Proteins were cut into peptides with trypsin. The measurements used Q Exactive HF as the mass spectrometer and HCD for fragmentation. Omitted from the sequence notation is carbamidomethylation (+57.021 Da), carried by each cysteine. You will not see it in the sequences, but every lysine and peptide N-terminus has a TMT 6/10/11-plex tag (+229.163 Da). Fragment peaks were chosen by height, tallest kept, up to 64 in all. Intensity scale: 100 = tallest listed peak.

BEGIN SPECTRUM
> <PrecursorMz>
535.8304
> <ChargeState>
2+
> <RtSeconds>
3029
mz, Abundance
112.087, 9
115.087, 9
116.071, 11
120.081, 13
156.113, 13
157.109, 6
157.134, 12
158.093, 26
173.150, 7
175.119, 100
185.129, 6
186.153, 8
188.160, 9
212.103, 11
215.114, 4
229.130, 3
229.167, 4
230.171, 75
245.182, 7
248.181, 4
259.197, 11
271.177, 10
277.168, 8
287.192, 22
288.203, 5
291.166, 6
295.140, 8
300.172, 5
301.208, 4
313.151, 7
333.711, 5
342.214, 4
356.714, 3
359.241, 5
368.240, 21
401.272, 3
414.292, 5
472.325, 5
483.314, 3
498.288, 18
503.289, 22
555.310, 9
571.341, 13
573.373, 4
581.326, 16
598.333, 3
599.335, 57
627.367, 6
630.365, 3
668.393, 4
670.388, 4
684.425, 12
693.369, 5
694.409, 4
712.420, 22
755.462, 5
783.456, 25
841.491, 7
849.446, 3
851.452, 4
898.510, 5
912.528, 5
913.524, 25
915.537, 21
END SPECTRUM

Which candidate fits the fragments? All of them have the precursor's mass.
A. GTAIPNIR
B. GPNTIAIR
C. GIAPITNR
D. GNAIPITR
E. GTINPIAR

GPNTIAIR, listed as B. Matched b and y ion counts: 5 for A, 10 for B, 3 for C, 2 for D and 5 for E.

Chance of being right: 0.99
Labelled peaks: 175.119 (y1), 288.203 (y2), 359.241 (y3), 472.325 (y4), 573.373 (y5), 287.192 (b1), 498.288 (b3), 599.335 (b4), 712.420 (b5), 783.456 (b6), 157.109 (y1-H2O), 158.093 (y1-NH3), 271.177 (y2-NH3), 342.214 (y3-NH3), 670.388 (y6-NH3), 581.326 (b4-H2O), 694.409 (b5-H2O), 259.197 (a1), 571.341 (a4), 684.425 (a5), 755.462 (a6), 157.134 (int(IA-CO)), 185.129 (int(IA)), 212.103 (int(PN)), 295.140 (int(PNT-H2O)), 313.151 (int(PNT)), 112.087 (imm R-NH3), 230.171 (tag ion)